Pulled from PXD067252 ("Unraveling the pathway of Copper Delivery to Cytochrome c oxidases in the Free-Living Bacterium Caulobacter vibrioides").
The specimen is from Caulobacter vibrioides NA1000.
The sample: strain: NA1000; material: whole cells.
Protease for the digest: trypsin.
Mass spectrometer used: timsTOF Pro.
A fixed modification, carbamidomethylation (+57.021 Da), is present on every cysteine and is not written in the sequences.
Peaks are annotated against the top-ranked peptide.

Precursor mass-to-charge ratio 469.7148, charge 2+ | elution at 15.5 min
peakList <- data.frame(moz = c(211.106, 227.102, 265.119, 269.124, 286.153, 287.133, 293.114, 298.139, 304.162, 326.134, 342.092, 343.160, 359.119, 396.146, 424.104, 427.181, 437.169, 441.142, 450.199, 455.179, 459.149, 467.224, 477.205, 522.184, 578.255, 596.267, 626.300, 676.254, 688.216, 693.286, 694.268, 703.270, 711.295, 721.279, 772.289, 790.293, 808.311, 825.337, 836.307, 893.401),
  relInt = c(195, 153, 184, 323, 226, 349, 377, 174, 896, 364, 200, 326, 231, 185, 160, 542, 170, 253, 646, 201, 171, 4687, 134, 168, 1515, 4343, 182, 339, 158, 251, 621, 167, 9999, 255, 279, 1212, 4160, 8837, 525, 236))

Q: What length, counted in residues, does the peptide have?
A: Residue count: 7.

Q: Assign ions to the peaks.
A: 304.16 y2 +ER | 467.22 y3 +Y | 596.27 y4 +E | 711.30 y5 +D | 825.34 y6 +N | 343.16 b3 +LND | 286.15 y2-H2O | 287.13 y2-NH3 | 450.20 y3-NH3 | 578.26 y4-H2O | 693.29 y5-H2O | 694.27 y5-NH3 | 808.31 y6-NH3 | 211.11 b2-NH3 | 326.13 b3-NH3 | 455.18 b4-NH3 | 265.12 EY-CO internal | 293.11 EY internal | 359.12 NDE internal | 522.18 NDEY internal

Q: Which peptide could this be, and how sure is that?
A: LNDEYER
Estimated probability: 99%

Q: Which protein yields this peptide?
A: AMP nucleosidase (amn, A0A0H3C461), residues 14 to 20.

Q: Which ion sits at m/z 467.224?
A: The peak at m/z 467.224 is assigned to y3, which represents the last 3 residues (YER), charge 1+.